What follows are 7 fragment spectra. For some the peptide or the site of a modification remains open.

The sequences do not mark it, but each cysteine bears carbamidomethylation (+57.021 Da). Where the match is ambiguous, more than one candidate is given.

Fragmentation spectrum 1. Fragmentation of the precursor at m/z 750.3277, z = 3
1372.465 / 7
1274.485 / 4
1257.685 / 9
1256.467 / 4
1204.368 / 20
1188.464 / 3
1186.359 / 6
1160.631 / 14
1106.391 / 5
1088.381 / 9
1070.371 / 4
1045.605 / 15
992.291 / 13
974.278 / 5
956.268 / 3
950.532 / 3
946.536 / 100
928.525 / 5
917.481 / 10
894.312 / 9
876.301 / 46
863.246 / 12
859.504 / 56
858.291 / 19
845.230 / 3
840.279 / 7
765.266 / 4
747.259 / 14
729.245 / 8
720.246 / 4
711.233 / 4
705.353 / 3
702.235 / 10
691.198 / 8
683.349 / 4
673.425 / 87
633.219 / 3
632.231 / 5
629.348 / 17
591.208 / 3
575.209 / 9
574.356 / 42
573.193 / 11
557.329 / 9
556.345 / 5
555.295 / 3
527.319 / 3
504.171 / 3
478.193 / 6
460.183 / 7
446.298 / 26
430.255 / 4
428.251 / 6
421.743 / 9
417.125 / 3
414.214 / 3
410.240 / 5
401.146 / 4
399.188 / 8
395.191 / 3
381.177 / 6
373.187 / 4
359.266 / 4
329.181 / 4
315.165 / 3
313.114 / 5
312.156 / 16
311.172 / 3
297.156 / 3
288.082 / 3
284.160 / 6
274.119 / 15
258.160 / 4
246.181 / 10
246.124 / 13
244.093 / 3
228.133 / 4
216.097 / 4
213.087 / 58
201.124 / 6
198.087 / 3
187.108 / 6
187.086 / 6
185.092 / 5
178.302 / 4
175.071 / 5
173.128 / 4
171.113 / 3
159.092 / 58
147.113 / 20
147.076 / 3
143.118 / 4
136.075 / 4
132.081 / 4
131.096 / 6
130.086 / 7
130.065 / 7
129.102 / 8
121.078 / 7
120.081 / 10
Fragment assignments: 147.11 is y1 | 246.18 is y2 | 359.27 is y3 | 446.30 is y4 | 574.36 is y5 | 673.43 is y6 | 859.50 is y7 | 430.26 is y7++ | 946.54 is y8 | 1045.61 is y9 | 1160.63 is y10 | 1257.69 is y11 | 629.35 is y11++ | 175.07 is b2 | 691.20 is b6 | 863.25 is b8 | 992.29 is b9 | 1204.37 is b11 | 129.10 is y1-H2O | 130.09 is y1-NH3 | 556.35 is y5-H2O | 557.33 is y5-NH3 | 421.74 is y7-NH3++ | 928.53 is y8-H2O | 244.09 is b3-H2O | 478.19 is b5-H3PO4 | 765.27 is b8-H3PO4 | 845.23 is b8-H2O | 894.31 is b9-H3PO4 | 974.28 is b9-H2O | 1106.39 is b11-H3PO4 | 1186.36 is b11-H2O | 1372.47 is b13-H2O | 147.08 is a2 | 173.13 is internal SL-CO | 185.09 is internal PD-CO | 187.11 is internal VS | 198.09 is internal QS-H2O | 201.12 is internal SL | 213.09 is internal PD | 216.10 is internal QS | 228.13 is internal VQ | 246.12 is internal SW-CO | 274.12 is internal SW | 288.08 is internal DGD | 297.16 is internal VQS-H2O | 311.17 is internal QSL-H2O | 312.16 is internal PDV | 315.17 is internal VQS | 329.18 is internal QSL | 373.19 is internal VSW | 399.19 is internal PDVS | 414.21 is internal WVQ | 417.13 is internal DGDE | 428.25 is internal VQSL | 120.08 is imm. F | 159.09 is imm. W
Leading candidate: SSSS(ph)FDGDEPDVSWVQSLVK (confidence 0.50) / SSS(ph)SFDGDEPDVSWVQSLVK (confidence 0.40) / S(ph)SSSFDGDEPDVSWVQSLVK (confidence 0.05) / SS(ph)SSFDGDEPDVSWVQSLVK (confidence 0.05)
The fragments leave the site open.

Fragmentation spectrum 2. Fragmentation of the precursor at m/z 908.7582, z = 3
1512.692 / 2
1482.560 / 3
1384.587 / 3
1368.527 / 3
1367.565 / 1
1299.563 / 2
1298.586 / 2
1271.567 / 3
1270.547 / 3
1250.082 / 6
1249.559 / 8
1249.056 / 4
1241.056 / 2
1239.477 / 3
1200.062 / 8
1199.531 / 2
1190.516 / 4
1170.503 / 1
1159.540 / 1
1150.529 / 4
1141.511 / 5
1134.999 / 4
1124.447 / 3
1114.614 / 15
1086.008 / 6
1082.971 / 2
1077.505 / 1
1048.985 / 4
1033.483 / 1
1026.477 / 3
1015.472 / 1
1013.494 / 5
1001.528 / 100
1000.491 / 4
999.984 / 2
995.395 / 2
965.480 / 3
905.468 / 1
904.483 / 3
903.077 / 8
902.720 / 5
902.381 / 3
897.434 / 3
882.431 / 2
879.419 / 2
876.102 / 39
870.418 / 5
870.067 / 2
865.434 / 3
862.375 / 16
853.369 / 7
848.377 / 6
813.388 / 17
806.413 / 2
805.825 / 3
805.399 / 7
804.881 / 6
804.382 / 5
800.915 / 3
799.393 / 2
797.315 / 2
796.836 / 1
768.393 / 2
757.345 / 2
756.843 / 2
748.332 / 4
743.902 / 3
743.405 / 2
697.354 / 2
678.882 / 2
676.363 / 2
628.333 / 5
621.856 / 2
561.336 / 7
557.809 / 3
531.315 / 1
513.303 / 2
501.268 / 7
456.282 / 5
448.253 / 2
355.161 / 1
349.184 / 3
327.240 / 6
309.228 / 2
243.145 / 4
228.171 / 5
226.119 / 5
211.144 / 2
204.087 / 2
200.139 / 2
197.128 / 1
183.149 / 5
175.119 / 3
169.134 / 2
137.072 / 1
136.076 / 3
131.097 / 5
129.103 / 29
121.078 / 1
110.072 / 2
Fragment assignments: 175.12 is y1 | 349.18 is y3 | 448.25 is y4 | 561.34 is y5 | 676.36 is y6 | 805.40 is y7 | 904.48 is y8 | 1001.53 is y9 | 501.27 is y9++ | 1114.61 is y10 | 557.81 is y10++ | 621.86 is y11++ | 678.88 is y12++ | 743.41 is y13++ | 800.92 is y14++ | 865.43 is y15++ | 965.48 is y17++ | 1048.99 is y18++ | 1135.00 is y20++ | 1199.53 is y21++ | 1249.06 is y22++ | 1298.59 is y23++ | 228.17 is b2 | 327.24 is b3 | 456.28 is b4 | 513.30 is b5 | 628.33 is b6 | 1124.45 is b10 | 1239.48 is b11 | 1368.53 is b12 | 1482.56 is b13 | 805.83 is b14++ | 862.38 is b15++ | 999.98 is y18-H3PO4++ | 1086.01 is y20-H3PO4++ | 1150.53 is y21-H3PO4++ | 1190.52 is y21-H2O++ | 1200.06 is y22-H3PO4++ | 211.14 is b2-NH3 | 309.23 is b3-H2O | 697.35 is b7-H3PO4 | 768.39 is b8-H3PO4 | 897.43 is b9-H3PO4 | 1026.48 is b10-H3PO4 | 1141.51 is b11-H3PO4 | 1270.55 is b12-H3PO4 | 1384.59 is b13-H3PO4 | 1512.69 is b14-H3PO4 | 756.84 is b14-H3PO4++ | 796.84 is b14-H2O++ | 797.32 is b14-NH3++ | 813.39 is b15-H3PO4++ | 853.37 is b15-H2O++ | 902.38 is b16-NH3++ | 1033.48 is b19-H3PO4++ | 876.10 is precursor-H3PO4+++ | 903.08 is precursor-NH3+++ | 169.13 is internal PV-CO | 197.13 is internal PV | 243.15 is internal NK | 743.90 is y13++ isotope | 757.35 is b14-H3PO4++ isotope | 806.41 is y7 isotope | 1000.49 is y18-H3PO4++ isotope | 1249.56 is y22++ isotope | 1271.57 is b12-H3PO4 isotope
Leading candidate: KVVEGDS(ph)AEEDENKLPVEDIVSSR (confidence 0.99)
Residues the ladder does not order: A8-E9

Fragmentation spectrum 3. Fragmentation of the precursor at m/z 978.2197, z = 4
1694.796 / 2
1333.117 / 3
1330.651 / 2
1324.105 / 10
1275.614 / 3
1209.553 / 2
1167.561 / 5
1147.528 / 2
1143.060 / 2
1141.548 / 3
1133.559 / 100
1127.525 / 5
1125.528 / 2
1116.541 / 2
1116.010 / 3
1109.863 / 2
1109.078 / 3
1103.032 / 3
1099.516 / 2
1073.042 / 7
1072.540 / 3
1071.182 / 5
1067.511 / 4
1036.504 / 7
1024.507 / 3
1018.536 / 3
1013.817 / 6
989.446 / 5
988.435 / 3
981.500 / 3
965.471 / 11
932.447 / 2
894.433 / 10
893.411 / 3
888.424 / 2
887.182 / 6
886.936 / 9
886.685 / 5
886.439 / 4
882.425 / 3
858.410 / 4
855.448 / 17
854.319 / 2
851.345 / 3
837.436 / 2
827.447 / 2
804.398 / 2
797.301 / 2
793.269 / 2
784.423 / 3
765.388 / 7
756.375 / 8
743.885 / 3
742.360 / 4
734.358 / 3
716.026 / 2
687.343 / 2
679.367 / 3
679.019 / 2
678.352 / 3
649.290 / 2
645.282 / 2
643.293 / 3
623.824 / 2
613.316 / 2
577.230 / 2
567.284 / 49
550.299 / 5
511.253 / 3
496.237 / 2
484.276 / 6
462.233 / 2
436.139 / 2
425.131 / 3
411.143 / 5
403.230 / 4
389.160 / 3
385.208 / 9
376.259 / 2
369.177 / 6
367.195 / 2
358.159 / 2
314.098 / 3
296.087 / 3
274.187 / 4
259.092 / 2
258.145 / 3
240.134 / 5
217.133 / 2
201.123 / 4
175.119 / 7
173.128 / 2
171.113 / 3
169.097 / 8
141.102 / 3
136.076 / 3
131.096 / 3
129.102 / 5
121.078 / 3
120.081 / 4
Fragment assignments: none
Leading candidate: unidentified

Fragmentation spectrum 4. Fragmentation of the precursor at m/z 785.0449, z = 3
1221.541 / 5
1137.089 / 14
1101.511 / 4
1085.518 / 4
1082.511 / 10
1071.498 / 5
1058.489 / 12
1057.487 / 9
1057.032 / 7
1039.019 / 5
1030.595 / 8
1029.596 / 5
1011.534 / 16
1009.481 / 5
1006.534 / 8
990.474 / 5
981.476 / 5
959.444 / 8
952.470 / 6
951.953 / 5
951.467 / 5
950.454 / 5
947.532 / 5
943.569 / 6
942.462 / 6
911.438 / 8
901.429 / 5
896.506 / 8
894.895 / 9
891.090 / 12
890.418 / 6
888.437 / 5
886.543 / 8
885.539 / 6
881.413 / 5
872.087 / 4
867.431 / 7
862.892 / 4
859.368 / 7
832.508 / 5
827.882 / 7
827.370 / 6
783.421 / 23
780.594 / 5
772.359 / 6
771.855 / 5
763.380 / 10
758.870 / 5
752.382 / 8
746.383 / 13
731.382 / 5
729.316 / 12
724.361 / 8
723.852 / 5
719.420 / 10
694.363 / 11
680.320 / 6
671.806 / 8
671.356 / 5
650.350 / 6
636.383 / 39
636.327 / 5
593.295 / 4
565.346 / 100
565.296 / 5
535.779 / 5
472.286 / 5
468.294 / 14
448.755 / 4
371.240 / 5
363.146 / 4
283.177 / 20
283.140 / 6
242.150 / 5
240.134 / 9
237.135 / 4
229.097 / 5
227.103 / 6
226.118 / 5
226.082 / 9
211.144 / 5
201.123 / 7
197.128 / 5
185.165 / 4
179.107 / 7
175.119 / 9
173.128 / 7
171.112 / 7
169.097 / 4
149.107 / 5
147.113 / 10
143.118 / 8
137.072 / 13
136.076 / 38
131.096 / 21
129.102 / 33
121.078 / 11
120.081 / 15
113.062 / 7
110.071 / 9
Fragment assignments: none
Leading candidate: no confident match

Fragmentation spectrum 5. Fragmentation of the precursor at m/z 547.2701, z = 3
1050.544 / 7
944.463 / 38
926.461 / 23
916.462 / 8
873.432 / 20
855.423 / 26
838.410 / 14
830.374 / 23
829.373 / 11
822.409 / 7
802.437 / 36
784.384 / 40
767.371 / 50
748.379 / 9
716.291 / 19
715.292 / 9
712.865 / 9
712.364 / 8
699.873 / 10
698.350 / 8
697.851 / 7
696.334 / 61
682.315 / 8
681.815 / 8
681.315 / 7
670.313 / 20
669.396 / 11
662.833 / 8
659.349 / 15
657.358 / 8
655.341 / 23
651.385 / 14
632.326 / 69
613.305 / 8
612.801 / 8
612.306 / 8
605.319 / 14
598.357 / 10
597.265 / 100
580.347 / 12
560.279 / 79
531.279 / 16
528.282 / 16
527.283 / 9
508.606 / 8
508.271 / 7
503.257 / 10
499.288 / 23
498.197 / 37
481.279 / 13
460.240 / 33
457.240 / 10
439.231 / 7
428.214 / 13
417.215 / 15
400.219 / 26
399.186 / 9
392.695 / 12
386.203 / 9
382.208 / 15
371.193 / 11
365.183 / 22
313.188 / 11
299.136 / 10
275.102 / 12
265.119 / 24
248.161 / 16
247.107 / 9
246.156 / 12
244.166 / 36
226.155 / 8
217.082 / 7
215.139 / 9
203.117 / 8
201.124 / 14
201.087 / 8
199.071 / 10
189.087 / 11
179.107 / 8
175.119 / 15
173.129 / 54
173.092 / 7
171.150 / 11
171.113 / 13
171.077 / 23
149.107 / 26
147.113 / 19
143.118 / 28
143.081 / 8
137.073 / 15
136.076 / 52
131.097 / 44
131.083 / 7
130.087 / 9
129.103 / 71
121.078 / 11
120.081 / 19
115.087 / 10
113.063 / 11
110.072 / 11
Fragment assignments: 147.11 is y1 | 244.17 is y2 | 498.20 is y4 | 597.27 is y5 | 299.14 is y5++ | 696.33 is y6 | 767.37 is y7 | 838.41 is y8 | 612.31 is y11++ | 712.36 is y13++ | 217.08 is b2 | 873.43 is b8 | 944.46 is b9 | 129.10 is y1-H2O | 130.09 is y1-NH3 | 226.16 is y2-H2O | 313.19 is y3-H3PO4 | 400.22 is y4-H3PO4 | 499.29 is y5-H3PO4 | 598.36 is y6-H3PO4 | 669.40 is y7-H3PO4 | 199.07 is b2-H2O | 399.19 is b4-H2O | 527.28 is b5-H2O | 655.34 is b6-H2O | 784.38 is b7-H2O | 392.70 is b7-H2O++ | 855.42 is b8-H2O | 428.21 is b8-H2O++ | 926.46 is b9-H2O | 189.09 is a2 | 916.46 is a9 | 371.19 is internal EAAV | 386.20 is internal KQE | 457.24 is internal KQEA | 612.80 is y11++ isotope | 613.31 is y11++ 2nd isotope | 712.87 is y13++ isotope
Leading candidate: ESSLKQEAAVVSS(ph)PK (confidence 0.95)
Residues the ladder does not order: E1-S2, S3-L4, K5-E7, S12-S13

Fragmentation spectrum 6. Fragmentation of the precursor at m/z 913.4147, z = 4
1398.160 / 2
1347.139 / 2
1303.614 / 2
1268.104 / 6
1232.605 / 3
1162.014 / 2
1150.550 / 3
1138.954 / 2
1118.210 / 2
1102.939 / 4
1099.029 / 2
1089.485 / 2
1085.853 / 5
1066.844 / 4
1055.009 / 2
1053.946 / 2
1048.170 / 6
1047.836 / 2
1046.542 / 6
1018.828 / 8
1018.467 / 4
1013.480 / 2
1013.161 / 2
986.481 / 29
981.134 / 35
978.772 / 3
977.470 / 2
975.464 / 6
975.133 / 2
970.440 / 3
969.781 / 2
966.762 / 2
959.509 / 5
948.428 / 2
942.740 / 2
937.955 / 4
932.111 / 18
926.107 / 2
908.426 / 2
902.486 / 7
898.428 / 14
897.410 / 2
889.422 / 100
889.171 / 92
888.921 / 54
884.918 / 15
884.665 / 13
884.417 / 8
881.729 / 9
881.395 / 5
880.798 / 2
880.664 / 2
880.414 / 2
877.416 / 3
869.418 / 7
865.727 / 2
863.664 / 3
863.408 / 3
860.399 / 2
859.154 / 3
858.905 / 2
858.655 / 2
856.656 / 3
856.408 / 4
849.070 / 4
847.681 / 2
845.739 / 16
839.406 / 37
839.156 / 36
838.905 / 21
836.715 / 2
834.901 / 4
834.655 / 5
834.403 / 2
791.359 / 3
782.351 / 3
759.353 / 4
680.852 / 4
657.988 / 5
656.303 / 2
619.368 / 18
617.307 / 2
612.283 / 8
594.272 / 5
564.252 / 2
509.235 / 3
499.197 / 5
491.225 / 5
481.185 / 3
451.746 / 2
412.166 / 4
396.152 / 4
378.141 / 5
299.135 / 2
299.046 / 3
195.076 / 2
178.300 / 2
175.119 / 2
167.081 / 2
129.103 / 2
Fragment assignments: 175.12 is y1 | 619.37 is y5 | 902.49 is y8 | 451.75 is y8++ | 959.51 is y9 | 1046.54 is y10 | 1232.61 is y12 | 680.85 is y13++ | 889.42 is y18++ | 937.96 is y19++ | 986.48 is y20++ | 657.99 is y20+++ | 1055.01 is y21++ | 1268.10 is y25++ | 845.74 is y25+++ | 1303.61 is y26++ | 869.42 is y26+++ | 1347.14 is y27++ | 898.43 is y27+++ | 932.11 is y28+++ | 981.13 is y29+++ | 1018.83 is y30+++ | 1047.84 is y31+++ | 1066.84 is y32+++ | 1085.85 is y33+++ | 1118.21 is y34+++ | 838.91 is y34++++ | 880.66 is y35++++ | 299.05 is b2 | 977.47 is y20-H2O++ | 412.17 is b5-H3PO4 | 499.20 is b6-H3PO4 | 612.28 is b7-H3PO4 | 759.35 is b8-H3PO4 | 860.40 is b9-H3PO4 | 1018.47 is b11-H3PO4 | 791.36 is b16-H3PO4++ | 888.92 is precursor-H3PO4++++ | 299.14 is internal PGGS | 564.25 is internal PNQSH | 839.16 is y34++++ isotope | 839.41 is y34++++ 2nd isotope | 889.17 is precursor-H3PO4++++ isotope | 1048.17 is y31+++ isotope
Leading candidate: MS(ph)PGGSIFTSAPNQSHPPGSASDKGESGPGEPPHLR (confidence 0.95)
Residues the ladder does not order: P12-S15, G19-D23, G25-E26, P29-E31, P32-L35

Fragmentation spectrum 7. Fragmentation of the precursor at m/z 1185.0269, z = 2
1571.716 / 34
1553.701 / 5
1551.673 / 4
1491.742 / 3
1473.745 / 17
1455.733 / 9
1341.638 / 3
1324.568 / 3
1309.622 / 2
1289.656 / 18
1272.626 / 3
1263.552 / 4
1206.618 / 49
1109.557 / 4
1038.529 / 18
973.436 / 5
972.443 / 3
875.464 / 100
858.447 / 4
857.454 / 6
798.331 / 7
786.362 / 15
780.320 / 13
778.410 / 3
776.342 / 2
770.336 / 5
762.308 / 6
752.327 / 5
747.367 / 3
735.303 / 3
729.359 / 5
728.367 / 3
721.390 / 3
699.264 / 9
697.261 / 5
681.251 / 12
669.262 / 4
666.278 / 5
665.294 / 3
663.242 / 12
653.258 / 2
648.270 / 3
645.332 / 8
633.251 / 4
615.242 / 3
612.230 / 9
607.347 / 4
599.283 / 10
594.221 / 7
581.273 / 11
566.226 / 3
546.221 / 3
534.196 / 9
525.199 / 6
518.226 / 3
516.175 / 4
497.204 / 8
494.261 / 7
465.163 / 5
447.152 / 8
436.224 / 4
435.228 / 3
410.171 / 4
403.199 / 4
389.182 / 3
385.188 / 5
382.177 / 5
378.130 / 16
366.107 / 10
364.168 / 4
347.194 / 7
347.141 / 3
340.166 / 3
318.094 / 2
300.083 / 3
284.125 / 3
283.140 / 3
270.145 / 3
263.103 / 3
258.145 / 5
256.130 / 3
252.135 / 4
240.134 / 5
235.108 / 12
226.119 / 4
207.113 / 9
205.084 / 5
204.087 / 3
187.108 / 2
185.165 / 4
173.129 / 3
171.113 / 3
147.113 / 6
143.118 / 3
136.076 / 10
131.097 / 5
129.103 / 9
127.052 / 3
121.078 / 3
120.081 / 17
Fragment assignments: 147.11 is y1 | 347.19 is y3 | 494.26 is y4 | 607.35 is y5 | 721.39 is y6 | 778.41 is y7 | 875.46 is y8 | 1038.53 is y9 | 1109.56 is y10 | 1206.62 is y11 | 1571.72 is y14 | 786.36 is y14++ | 235.11 is b2 | 382.18 is b3 | 497.20 is b4 | 612.23 is b5 | 699.26 is b6 | 798.33 is b7 | 129.10 is y1-H2O | 258.15 is y2-H2O | 857.45 is y8-H2O | 1289.66 is y12-H3PO4 | 645.33 is y12-H3PO4++ | 1473.75 is y14-H3PO4 | 1553.70 is y14-H2O | 364.17 is b3-H2O | 594.22 is b5-H2O | 681.25 is b6-H2O | 780.32 is b7-H2O | 207.11 is a2 | 770.34 is a7 | 187.11 is internal SV | 263.10 is internal FD | 300.08 is internal DDS-H2O | 318.09 is internal DDS | 366.11 is internal PST(ph) | 378.13 is internal FDD | 389.18 is internal AYPG | 410.17 is internal FFD | 465.16 is internal FDDS | 525.20 is internal FFDD | 534.20 is internal PST(ph)PA | 697.26 is internal PST(ph)PAY | 120.08 is imm. F | 136.08 is imm. Y | 858.45 is y8-H2O isotope
Leading candidate: SFFDDSVPST(ph)PAYPGNLFAEK (confidence 0.98)
Residues the ladder does not order: S1-F2, P8-T10, A19-E20

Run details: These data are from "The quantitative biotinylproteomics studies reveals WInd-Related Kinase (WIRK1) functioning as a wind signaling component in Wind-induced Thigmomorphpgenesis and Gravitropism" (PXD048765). The sample originates from Arabidopsis thaliana. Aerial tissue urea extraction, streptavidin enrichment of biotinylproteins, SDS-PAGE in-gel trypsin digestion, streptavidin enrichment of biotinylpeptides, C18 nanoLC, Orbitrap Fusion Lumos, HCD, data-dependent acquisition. These spectra were measured on Orbitrap Fusion Lumos.